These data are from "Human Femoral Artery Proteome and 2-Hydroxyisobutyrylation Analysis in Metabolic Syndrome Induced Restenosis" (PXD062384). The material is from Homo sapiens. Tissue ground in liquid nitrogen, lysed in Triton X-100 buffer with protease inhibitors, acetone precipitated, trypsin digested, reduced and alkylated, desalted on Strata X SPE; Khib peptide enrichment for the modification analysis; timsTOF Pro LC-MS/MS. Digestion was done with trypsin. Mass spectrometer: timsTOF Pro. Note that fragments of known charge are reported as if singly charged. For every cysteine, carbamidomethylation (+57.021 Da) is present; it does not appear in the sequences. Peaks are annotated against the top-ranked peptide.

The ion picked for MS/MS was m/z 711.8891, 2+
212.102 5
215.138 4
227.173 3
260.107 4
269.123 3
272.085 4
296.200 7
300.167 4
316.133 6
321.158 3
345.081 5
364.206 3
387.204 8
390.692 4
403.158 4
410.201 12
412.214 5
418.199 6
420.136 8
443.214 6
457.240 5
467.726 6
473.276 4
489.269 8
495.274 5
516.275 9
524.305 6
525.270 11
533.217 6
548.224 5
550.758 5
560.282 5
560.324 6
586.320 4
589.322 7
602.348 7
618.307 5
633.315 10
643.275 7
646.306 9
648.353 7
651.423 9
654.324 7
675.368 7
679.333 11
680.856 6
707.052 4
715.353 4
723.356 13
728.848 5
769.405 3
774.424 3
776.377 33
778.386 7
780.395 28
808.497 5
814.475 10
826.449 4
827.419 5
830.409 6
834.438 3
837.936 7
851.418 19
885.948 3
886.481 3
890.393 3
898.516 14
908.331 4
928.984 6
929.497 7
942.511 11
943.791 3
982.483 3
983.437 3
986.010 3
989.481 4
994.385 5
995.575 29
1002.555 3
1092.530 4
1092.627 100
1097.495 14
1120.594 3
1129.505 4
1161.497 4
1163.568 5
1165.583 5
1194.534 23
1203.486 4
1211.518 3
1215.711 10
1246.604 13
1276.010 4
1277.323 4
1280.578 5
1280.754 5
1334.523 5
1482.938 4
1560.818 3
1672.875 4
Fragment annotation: 560.324 is y4, 898.516 is y7 +PQI, 995.575 is y8 +P, 1092.627 is y9 +P, 525.270 is b6, 212.102 is b3-H2O, 410.201 is b5-H2O
Candidate: ATGTPPPQINWLK
Confidence in the match: 90%
Modifications: none; Calculated monoisotopic mass: 1421.7667 Da; Explained intensity: 23%; Cleavages seen: 4 of 12